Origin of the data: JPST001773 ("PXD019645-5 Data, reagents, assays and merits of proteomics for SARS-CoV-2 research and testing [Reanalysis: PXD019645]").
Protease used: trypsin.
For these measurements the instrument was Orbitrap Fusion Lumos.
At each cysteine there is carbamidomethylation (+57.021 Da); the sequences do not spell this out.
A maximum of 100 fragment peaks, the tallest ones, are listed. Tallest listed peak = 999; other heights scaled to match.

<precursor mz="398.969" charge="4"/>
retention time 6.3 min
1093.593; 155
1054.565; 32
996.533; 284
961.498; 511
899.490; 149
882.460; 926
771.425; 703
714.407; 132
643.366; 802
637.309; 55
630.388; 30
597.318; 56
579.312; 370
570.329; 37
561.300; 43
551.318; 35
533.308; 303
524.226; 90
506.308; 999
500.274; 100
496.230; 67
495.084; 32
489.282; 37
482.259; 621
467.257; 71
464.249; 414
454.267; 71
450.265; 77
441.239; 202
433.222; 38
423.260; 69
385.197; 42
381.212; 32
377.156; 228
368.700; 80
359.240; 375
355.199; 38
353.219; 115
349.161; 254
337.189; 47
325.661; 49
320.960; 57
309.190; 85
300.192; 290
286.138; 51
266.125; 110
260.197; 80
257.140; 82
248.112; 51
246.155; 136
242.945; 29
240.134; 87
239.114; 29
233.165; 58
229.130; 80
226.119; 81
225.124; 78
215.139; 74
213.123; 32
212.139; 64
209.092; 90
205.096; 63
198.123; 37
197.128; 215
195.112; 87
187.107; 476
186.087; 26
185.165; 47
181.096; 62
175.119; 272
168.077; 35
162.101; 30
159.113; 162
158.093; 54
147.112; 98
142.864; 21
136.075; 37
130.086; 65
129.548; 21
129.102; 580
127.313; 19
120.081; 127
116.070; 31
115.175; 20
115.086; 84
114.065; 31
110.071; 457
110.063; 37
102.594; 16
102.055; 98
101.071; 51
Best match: ELKEPPQGAHFLAR
How sure: 99%
Matched intensity: 56%
Bonds covered: 10 of 13
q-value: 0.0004
Ion assignments: {"101.071": "immonium Q", "102.055": "a1", "110.071": "immonium H", "120.081": "immonium F", "158.093": "y1-NH3", "175.119": "y1", "186.087": "int(QG)", "195.112": "int(PP)", "198.123": "int(PQ-CO)", "215.139": "a2", "225.124": "b2-H2O", "226.119": "int(PQ)", "229.130": "y2-NH3", "246.155": "y2", "266.125": "int(GAH)", "337.189": "int(KEP-H2O)", "353.219": "b3-H2O", "355.199": "int(KEP)", "359.240": "y3", "482.259": "b4-H2O", "489.282": "y4-NH3", "500.274": "b4", "506.308": "y4", "579.312": "b5-H2O", "597.318": "b5", "643.366": "y5", "714.407": "y6", "771.425": "y7", "882.460": "y8-NH3", "899.490": "y8", "996.533": "y9", "1093.593": "y10"}